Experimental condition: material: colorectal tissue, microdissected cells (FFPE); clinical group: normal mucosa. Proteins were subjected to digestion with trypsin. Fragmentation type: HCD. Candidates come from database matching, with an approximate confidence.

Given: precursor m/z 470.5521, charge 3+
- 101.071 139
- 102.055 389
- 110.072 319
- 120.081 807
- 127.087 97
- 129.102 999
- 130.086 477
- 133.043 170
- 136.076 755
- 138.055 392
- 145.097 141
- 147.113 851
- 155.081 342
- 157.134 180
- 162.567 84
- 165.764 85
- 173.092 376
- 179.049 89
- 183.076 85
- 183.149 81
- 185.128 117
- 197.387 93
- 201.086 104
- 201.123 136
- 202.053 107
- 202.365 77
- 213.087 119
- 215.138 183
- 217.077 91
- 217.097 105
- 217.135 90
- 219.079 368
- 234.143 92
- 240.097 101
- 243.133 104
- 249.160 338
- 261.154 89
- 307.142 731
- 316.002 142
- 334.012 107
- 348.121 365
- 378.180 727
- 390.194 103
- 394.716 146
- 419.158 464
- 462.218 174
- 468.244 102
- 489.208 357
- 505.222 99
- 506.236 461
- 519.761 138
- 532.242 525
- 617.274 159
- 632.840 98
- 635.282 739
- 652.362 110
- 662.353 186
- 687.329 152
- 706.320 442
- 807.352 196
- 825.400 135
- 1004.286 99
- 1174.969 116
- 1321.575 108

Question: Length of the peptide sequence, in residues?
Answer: 13 residues in total.

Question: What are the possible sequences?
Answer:
  AM[+15.9949]EALATAEQAC[+57.0215]K (0.99)

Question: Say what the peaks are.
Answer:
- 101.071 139 [immonium Q]
- 102.055 389 [immonium E]
- 110.072 319 [?]
- 120.081 807 [?]
- 127.087 97 [?]
- 129.102 999 [y1-18]
- 130.086 477 [y1-17]
- 133.043 170 [immonium C(cam)]
- 136.076 755 [?]
- 138.055 392 [?]
- 145.097 141 [internal AT-28]
- 147.113 851 [y1]
- 155.081 342 [b2-64]
- 157.134 180 [internal AL-28]
- 162.567 84 [?]
- 165.764 85 [?]
- 173.092 376 [internal AT]
- 179.049 89 [?]
- 183.076 85 [internal EA-18]
- 183.149 81 [?]
- 185.128 117 [internal AL]
- 197.387 93 [?]
- 201.086 104 [internal EA]
- 201.123 136 [?]
- 202.053 107 [?]
- 202.365 77 [?]
- 213.087 119 [?]
- 215.138 183 [?]
- 217.077 91 [?]
- 217.097 105 [?]
- 217.135 90 [?]
- 219.079 368 [b2]
- 234.143 92 [?]
- 240.097 101 [?]
- 243.133 104 [?]
- 249.160 338 [?]
- 261.154 89 [?]
- 307.142 731 [y2]
- 316.002 142 [?]
- 334.012 107 [?]
- 348.121 365 [b3]
- 378.180 727 [y3]
- 390.194 103 [?]
- 394.716 146 [?]
- 419.158 464 [b4]
- 462.218 174 [?]
- 468.244 102 [b5-64]
- 489.208 357 [y4-17]
- 505.222 99 [?]
- 506.236 461 [y4]
- 519.761 138 [?]
- 532.242 525 [b5]
- 617.274 159 [y5-18]
- 632.840 98 [?]
- 635.282 739 [y5]
- 652.362 110 [?]
- 662.353 186 [?]
- 687.329 152 [?]
- 706.320 442 [y6]
- 807.352 196 [?]
- 825.400 135 [?]
- 1004.286 99 [?]
- 1174.969 116 [?]
- 1321.575 108 [y12-17]

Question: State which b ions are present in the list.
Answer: b2, b3, b4 and b5.